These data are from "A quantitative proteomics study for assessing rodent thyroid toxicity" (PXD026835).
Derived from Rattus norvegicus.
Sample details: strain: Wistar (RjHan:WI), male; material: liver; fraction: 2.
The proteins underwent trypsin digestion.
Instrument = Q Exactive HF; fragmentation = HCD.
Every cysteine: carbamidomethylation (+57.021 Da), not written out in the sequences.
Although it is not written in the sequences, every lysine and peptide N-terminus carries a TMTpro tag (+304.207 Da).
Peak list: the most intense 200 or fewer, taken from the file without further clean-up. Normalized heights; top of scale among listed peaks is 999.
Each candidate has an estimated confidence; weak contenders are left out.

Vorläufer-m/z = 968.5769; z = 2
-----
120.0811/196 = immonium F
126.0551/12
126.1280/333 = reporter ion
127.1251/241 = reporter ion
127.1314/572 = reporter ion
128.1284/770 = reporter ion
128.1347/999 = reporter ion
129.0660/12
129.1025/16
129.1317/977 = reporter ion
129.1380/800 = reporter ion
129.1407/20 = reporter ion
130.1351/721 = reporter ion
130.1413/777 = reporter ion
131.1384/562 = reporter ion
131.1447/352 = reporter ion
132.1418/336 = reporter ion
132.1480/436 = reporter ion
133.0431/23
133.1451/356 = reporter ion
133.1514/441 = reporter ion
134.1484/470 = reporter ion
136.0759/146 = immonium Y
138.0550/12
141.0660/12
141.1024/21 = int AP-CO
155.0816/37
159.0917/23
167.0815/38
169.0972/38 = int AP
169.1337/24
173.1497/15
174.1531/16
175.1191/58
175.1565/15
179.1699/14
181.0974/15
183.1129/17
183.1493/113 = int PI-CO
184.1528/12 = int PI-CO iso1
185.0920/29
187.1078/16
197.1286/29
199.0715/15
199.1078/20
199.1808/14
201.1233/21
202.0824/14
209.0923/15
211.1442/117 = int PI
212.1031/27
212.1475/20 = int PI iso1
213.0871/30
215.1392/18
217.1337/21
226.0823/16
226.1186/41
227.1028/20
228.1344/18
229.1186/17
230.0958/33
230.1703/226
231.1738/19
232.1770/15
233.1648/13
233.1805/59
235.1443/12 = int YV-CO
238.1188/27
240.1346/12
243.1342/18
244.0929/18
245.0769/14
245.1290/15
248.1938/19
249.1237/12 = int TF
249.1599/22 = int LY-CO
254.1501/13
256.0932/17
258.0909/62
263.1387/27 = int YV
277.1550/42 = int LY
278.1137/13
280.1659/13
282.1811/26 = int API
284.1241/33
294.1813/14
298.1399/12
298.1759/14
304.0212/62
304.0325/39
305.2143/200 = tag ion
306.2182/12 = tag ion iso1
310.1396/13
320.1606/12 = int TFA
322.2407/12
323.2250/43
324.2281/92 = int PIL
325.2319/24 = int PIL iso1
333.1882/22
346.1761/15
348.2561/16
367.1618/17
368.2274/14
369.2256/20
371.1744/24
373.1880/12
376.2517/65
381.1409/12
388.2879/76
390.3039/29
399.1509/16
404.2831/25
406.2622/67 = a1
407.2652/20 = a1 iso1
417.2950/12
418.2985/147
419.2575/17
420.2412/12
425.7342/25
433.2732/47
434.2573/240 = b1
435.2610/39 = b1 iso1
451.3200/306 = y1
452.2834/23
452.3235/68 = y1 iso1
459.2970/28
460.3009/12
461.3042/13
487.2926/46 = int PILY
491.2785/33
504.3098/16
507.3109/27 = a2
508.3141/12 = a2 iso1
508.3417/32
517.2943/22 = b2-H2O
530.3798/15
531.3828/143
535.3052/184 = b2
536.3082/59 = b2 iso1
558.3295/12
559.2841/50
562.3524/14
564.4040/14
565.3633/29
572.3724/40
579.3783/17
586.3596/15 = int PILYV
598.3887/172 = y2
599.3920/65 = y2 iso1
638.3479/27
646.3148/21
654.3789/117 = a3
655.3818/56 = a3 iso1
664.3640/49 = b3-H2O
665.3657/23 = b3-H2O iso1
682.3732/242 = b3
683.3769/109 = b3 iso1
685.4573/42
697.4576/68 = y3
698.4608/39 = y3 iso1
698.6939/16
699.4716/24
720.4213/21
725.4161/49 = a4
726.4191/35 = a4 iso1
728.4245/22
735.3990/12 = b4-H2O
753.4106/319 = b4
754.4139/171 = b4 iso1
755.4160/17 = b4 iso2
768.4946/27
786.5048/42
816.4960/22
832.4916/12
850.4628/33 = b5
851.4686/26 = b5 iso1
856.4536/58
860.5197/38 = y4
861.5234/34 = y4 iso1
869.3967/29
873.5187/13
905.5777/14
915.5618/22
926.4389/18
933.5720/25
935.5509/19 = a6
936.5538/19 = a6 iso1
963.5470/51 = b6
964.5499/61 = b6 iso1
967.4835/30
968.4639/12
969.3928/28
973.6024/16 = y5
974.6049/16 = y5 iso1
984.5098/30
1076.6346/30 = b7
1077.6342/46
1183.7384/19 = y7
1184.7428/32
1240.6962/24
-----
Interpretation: ETFAPILYVFK, 0.99
Matched intensity: 80% | Bond coverage: 10 of 10 | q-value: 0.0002 | Precursor neutral mass: 1935.139 Da | Order not shown by the fragments: none